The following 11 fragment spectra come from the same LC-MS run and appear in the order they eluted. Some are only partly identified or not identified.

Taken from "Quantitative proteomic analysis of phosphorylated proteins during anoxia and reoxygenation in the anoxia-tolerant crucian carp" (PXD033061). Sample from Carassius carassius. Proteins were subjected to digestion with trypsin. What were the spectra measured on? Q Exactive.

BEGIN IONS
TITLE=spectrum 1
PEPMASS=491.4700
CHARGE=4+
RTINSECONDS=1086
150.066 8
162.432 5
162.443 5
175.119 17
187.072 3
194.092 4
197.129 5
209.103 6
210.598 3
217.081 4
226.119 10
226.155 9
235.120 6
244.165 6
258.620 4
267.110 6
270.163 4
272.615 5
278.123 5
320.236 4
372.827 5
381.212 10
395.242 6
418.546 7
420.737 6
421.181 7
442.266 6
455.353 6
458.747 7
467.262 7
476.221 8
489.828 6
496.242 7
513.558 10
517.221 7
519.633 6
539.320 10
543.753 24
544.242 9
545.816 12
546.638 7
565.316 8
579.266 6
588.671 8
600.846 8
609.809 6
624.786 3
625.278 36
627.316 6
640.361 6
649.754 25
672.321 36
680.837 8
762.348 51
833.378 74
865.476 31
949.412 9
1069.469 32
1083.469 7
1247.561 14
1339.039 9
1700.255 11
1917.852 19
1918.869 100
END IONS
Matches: unknown

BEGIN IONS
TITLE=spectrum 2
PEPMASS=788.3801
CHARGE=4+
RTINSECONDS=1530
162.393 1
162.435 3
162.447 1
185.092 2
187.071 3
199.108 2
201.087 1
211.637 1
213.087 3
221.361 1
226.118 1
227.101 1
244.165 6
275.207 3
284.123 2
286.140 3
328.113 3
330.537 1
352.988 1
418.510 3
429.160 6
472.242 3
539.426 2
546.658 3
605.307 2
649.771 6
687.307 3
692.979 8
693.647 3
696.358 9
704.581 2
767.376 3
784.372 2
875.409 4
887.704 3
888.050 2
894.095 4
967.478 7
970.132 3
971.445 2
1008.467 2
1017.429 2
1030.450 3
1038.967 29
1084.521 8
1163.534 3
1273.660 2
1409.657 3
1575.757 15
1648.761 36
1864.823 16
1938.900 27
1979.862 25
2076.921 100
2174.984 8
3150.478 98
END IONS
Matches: unassigned

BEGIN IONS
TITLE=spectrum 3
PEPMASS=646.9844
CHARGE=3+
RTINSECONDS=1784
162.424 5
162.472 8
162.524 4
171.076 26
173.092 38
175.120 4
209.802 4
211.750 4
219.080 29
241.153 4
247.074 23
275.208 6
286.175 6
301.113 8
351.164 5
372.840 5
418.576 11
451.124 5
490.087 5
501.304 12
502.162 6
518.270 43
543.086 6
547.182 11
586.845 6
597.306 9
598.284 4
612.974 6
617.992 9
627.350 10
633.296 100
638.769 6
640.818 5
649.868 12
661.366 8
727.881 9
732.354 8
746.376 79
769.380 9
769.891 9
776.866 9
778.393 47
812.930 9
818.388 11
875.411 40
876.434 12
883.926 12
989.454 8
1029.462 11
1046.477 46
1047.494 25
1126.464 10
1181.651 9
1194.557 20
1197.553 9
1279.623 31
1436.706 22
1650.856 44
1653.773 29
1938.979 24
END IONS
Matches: none found

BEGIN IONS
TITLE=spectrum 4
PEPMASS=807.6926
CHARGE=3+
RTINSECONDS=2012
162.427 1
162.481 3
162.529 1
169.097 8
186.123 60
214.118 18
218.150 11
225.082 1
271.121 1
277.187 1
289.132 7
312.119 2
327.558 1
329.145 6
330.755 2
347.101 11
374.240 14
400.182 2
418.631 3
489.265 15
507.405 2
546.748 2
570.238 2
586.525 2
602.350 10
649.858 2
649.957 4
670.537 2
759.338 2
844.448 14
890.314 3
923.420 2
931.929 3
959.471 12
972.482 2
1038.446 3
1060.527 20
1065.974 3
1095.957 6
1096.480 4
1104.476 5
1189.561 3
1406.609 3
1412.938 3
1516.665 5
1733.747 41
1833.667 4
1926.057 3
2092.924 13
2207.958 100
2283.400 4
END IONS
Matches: unknown

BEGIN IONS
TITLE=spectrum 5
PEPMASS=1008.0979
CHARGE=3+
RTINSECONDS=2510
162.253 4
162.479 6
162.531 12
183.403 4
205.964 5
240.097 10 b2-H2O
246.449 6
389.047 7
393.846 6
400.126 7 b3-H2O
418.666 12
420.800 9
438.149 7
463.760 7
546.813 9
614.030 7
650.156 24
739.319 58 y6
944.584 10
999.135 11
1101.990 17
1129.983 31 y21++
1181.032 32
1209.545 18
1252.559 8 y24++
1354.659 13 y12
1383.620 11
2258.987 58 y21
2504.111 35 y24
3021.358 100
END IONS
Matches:
1. EQC[+57.0215]TSGTGC[+57.0215]C[+57.0215]GAQVTAGEVTTKPYC[+57.0215]SGR - 60%

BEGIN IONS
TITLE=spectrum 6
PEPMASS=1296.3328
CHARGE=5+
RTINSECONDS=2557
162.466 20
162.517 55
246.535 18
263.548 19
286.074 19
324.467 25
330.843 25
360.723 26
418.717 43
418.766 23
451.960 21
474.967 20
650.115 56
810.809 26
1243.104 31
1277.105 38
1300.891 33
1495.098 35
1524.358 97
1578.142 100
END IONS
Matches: no reliable match

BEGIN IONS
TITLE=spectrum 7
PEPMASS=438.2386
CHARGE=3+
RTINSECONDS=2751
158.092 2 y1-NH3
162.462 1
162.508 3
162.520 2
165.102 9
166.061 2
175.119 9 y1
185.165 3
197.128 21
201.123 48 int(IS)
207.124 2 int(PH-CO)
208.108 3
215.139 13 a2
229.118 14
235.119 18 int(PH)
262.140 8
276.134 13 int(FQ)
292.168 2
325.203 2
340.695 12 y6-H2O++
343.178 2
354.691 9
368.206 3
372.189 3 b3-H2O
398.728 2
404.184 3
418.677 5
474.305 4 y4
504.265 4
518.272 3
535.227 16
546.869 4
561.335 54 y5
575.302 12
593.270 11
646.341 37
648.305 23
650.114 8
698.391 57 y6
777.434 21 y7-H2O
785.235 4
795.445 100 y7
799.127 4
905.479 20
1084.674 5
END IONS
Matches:
1. EIFQPHSVISR - 90%

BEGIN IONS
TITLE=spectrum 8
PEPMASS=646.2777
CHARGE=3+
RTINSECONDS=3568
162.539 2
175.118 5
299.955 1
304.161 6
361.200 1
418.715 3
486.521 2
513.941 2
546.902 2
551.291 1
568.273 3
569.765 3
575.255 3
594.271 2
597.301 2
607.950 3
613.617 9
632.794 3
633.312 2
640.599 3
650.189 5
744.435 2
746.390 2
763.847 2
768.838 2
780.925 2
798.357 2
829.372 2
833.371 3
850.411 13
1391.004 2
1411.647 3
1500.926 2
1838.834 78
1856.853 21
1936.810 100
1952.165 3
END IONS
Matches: no reliable match

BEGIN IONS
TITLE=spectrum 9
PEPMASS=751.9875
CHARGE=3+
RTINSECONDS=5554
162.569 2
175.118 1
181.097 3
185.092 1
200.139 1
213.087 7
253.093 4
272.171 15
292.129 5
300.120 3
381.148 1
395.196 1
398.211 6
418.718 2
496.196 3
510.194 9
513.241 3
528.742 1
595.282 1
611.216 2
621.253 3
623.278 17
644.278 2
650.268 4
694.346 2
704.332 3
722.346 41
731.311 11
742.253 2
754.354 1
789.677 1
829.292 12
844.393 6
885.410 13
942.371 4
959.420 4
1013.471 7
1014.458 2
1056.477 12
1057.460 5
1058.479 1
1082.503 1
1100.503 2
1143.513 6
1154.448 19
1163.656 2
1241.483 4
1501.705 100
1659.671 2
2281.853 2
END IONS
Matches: none found

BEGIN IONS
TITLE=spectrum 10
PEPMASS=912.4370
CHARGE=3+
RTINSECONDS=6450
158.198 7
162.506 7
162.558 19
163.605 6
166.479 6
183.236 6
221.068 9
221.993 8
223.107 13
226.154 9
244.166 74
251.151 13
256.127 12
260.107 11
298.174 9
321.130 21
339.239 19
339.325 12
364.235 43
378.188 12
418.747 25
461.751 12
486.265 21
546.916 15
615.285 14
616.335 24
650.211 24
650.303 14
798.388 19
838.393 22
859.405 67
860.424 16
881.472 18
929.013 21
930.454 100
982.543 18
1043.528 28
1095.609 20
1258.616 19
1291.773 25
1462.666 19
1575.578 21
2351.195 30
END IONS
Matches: unknown

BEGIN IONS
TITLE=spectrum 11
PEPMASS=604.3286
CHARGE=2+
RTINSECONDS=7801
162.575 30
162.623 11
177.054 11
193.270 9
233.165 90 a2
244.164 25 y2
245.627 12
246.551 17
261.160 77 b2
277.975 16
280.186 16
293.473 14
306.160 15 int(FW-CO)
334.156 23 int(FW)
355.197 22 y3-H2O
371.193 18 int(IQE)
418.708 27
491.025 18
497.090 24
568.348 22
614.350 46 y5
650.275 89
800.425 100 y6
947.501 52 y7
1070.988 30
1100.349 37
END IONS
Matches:
1. LFFWIQEPK - 60%
2. LFFWLQEPK - 30%